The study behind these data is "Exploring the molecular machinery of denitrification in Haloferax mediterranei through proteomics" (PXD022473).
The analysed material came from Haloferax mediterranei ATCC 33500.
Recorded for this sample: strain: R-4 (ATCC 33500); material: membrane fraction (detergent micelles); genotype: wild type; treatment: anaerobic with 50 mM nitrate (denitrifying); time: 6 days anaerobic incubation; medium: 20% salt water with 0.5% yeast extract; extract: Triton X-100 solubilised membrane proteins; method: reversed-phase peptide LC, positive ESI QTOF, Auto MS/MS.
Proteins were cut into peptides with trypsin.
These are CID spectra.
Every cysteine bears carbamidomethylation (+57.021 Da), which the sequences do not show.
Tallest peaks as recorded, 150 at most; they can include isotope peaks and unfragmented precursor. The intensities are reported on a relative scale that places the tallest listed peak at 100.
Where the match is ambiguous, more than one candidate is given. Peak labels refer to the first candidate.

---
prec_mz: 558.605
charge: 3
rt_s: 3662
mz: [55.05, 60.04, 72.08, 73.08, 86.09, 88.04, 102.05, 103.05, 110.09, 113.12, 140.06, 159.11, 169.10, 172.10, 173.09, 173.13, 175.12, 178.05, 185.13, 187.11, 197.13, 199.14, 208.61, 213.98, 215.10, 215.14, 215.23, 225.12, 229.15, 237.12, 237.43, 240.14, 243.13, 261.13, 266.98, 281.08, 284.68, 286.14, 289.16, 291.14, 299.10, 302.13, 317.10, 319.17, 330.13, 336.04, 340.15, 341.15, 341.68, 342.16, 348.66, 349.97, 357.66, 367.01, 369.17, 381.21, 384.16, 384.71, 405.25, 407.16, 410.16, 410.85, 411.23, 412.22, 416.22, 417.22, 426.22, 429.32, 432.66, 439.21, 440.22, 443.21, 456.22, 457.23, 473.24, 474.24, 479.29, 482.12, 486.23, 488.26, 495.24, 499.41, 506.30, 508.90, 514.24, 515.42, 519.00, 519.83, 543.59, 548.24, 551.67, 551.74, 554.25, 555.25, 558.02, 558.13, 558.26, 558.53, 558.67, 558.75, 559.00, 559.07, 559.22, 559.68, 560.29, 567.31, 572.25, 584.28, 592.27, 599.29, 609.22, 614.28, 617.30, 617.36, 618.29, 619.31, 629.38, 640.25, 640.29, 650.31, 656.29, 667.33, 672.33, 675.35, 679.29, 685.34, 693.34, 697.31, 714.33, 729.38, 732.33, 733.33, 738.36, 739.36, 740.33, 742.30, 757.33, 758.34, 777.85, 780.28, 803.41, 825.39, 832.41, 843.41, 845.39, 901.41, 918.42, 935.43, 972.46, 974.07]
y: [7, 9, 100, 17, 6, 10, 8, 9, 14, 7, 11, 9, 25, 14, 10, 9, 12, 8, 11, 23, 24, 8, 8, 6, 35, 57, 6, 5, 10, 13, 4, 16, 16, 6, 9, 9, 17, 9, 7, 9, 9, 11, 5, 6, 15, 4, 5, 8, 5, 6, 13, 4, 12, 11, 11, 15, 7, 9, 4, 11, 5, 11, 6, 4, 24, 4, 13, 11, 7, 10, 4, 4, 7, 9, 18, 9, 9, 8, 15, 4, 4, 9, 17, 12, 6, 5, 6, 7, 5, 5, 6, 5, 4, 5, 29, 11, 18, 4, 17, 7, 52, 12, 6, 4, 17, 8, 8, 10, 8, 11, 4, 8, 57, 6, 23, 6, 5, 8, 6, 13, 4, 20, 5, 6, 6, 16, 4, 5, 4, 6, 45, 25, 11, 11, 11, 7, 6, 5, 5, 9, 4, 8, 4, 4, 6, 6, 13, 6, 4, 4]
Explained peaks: y1+ +R (175.12), y3+ +SG (319.17), y4+ +P (416.22), y4++ (208.61), y5+ +G (473.24), y6+ +S (560.29), y7+ +G (617.30), y8+ +D (732.33), y10+ +SV (918.42), y11++ +A (495.24), b2+ +EL (243.13), b4+ +DV (457.23), b5+ +D (572.25), b6+ +L (685.34), b8+ +AS (843.41), y5-NH3+ (456.22), y7-H2O+ (599.29), y8-H2O++ (357.66), y10-NH3+ (901.41), y11-H2O++ (486.23), y14-NH3++ (650.31), b2-H2O+ (225.12), b3-H2O+ (340.15), b4-H2O+ (439.21), b5-H2O+ (554.25), b6-H2O+ (667.33), b7-H2O+ (738.36), b8-H2O+ (825.39), a1+ (102.05), a2+ (215.14), int SV-H2O (169.10), int LA (185.13), int SV (187.11), int DV (215.10), int DVD (330.13), int LDVD (443.21), imm S (60.04), imm V (72.08), imm L/I (86.09), imm D (88.04), imm V isotope (73.08), y4+ isotope (417.22), b4-H2O+ isotope (440.22), y5+ isotope (474.24), y8+ isotope (733.33)
What it could be:
1. ELDVDLASVDGSGPSGR | very strong, 99%
Calculated mass: 1672.7904 Da
Matched intensity: 45%
Bonds covered: 13 of 16
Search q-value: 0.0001
From protein: 2-oxo acid dehydrogenase subunit E2 (pdhC, I3R8Q8)
Residues: 125-141
Organism: Haloferax mediterranei
Neutral mass: 1672.793 Da